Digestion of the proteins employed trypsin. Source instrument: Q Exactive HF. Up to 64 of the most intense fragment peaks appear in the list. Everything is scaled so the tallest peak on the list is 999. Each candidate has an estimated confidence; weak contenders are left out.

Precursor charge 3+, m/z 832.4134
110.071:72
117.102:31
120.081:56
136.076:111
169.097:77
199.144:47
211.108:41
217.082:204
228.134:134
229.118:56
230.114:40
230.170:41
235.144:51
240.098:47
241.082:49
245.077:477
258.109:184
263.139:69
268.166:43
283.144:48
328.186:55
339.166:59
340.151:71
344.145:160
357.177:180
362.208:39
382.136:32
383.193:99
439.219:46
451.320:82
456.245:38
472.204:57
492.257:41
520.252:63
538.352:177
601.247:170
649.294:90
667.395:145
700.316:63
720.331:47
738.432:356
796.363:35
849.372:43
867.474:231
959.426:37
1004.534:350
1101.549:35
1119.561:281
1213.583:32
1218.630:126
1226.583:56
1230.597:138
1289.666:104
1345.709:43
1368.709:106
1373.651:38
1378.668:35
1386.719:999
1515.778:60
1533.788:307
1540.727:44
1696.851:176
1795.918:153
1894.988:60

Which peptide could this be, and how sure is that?
DEVQEVVYFPAVDHEAESK[TMTpro] (prob. 99%)

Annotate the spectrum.
451.320,y1
538.352,y2
667.395,y3
738.432,y4
867.474,y5
1004.534,y6
1119.561,y7
1218.630,y8
1289.666,y9
1386.719,y10
1533.788,y11
1696.851,y12
1795.918,y13
1894.988,y14
245.077,b2
344.145,b3
472.204,b4
601.247,b5
700.316,b6
1101.549,y7-H2O
1368.709,y10-H2O
1515.778,y11-H2O
217.082,a2
169.097,internal PA
199.144,internal VV
211.108,internal EV-H2O
228.134,internal VQ
229.118,internal EV
230.114,internal QE-CO
235.144,internal VY-CO
240.098,internal QE-H2O
258.109,internal QE
263.139,internal VY
268.166,internal PAV
328.186,internal EVV
339.166,internal EVQ-H2O
357.177,internal EVQ
362.208,internal VVY
382.136,internal DHE
383.193,internal PAVD
456.245,internal VQEV
520.252,internal PAVDH
649.294,internal PAVDHE
110.071,H immonium
120.081,F immonium
136.076,Y immonium

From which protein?
Secernin-1 (Scrn1, Q6AY84), residues 33 to 51.

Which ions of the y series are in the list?
y1, y2, y3, y4, y5, y6, y7, y8, y9, y10, y11, y12, y13 and y14.

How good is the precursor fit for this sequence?
Calculated m/z 832.4136 implies an error of -0.2 ppm.

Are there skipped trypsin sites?
Count: 0.